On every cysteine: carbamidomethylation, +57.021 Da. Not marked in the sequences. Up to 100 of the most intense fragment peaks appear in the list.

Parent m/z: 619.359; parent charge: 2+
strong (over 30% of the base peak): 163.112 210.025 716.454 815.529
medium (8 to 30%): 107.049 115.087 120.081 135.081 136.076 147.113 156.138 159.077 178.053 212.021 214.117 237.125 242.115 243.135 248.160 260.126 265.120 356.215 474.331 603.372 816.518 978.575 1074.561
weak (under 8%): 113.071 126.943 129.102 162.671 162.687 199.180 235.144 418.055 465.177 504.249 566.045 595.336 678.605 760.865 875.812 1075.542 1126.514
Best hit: TGTYVIELLTK
Chance of being right: 90%
Calculated mass: 1236.6966 Da; Explained intensity: 32%; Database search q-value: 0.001; Residues whose order the peaks leave open: T1-G2
Ion assignments:
ion	m/z
y1	147.113
y2	248.160
y4	474.331
y5	603.372
y6	716.454
y7	815.529
y8	978.575
b2	159.077
b3	260.126
y1-H2O	129.102
b3-H2O	242.115
b5-H2O	504.249
Imm-Y	136.076

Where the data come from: Digest: trypsin. Fragment spectra were generated by HCD and measured on Q Exactive.